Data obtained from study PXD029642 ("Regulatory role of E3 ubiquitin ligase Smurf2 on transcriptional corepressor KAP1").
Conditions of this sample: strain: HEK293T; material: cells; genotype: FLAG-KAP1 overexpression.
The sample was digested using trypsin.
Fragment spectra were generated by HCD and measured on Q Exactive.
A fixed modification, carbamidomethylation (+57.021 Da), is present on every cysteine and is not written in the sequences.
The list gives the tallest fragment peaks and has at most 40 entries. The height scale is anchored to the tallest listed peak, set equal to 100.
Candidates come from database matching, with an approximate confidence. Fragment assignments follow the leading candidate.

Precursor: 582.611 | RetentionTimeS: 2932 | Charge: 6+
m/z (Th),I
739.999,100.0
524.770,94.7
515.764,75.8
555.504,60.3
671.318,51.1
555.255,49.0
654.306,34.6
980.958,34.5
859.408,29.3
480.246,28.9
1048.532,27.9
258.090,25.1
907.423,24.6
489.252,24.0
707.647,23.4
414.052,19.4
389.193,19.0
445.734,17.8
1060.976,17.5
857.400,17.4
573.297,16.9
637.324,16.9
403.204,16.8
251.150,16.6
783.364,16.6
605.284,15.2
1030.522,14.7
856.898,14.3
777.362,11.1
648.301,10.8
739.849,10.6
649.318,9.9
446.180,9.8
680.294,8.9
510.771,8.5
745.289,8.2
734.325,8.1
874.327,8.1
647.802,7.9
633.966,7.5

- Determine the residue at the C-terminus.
  Arginine (R).

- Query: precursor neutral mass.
  Subtract 1.00728 from the m/z and multiply the result by 6: 3489.622 Da.

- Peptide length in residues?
  29 residues.

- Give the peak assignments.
  403.204 -> y3+ | 859.408 -> y7+ | 671.318 -> y11++ | 739.849 -> y12++ | 783.364 -> y13++ | 856.898 -> y14++ | 907.423 -> y15++ | 605.284 -> y15+++ | 980.958 -> y16++ | 654.306 -> y16+++ | 1060.976 -> y17++ | 707.647 -> y17+++ | 739.999 -> y18+++ | 251.150 -> b2+ | 649.318 -> b5+ | 389.193 -> b6++ | 445.734 -> b7++ | 489.252 -> b8++ | 1048.532 -> b9+ | 524.770 -> b9++ | 573.297 -> b10++ | 637.324 -> b11++ | 480.246 -> b8-H2O++ | 1030.522 -> b9-H2O+ | 515.764 -> b9-H2O++ | 258.090 -> int PC | 857.400 -> y14++ M+1

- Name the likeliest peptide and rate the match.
  LHNFHQLSAPQPCFTFSHPNRDPMIDNNR
Conf.: 99%

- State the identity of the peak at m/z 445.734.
  m/z 445.734 is b7++: the first 7 residues (LHNFHQL), charge 2+.